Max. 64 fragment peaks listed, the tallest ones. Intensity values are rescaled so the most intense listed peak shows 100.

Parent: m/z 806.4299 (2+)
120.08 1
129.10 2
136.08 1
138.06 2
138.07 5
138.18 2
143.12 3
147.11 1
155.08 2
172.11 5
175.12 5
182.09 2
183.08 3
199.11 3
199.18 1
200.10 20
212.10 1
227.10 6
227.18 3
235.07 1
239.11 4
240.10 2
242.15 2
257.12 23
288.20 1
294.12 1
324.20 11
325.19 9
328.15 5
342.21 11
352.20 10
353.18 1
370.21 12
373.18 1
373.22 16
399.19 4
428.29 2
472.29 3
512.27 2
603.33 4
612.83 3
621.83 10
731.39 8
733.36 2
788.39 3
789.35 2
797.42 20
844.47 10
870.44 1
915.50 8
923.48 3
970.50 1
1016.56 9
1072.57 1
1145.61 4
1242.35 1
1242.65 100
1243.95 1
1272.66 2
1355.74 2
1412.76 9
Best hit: QAGLPETAIQMVPTR, confident
PTMs: none
Formula: C69H118N20O22S
Calculated mass: 1610.8450 Da
Mass error: +0.1 ppm
Bonds covered: 12 of 14
Precursor neutral mass: 1610.845 Da
Fragment annotation: y(1)+ +R at 175.12; y(3)+ +PT at 373.22; y(4)+ +V at 472.29; y(5)+ +M at 603.33; y(6)+ +Q at 731.39; y(7)+ +I at 844.47; y(8)+ +A at 915.50; y(9)+ +T at 1016.56; y(10)+ +E at 1145.61; y(11)+ +P at 1242.65; y(11)++ at 621.83; y(12)+ +L at 1355.74; y(13)+ +G at 1412.76; b(2)+ +QA at 200.10; b(3)+ +G at 257.12; b(4)+ +L at 370.21; y(11)-H2O++ at 612.83; b(2)-H2O+ at 182.09; b(2)-NH3+ at 183.08; b(3)-H2O+ at 239.11; b(3)-NH3+ at 240.10; b(4)-H2O+ at 352.20; b(4)-NH3+ at 353.18; a(2)+ at 172.11; a(4)+ at 342.21; precursor-H2O++ at 797.42; internal-PT at 199.11; internal-PE at 227.10; internal-IQ at 242.15; internal-PET at 328.15; internal-PETA at 399.19; internal-PETAI at 512.27

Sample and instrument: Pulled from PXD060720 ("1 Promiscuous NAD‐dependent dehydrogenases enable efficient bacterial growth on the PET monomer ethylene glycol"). Species of origin: Paracoccus denitrificans SD1. The study asks which enzymes let Paracoccus denitrificans grow on the PET monomer ethylene glycol. Label-free whole-cell proteomics compared cells grown on ethylene glycol with cells grown on glyoxylate, and also profiled laboratory-evolved strains grown on ethylene glycol. Cell pellets lysed in detergent with heat and sonication, reduced (TCEP), alkylated (iodoacetamide), SP3 cleanup and tryptic digest, C18 desalting; nanoLC C18 reversed-phase, Orbitrap, data-independent acquisition. Experimental condition: material: cells. Enzymatic digestion was performed using trypsin. The spectra come from Orbitrap Exploris 480, and fragmentation was by HCD.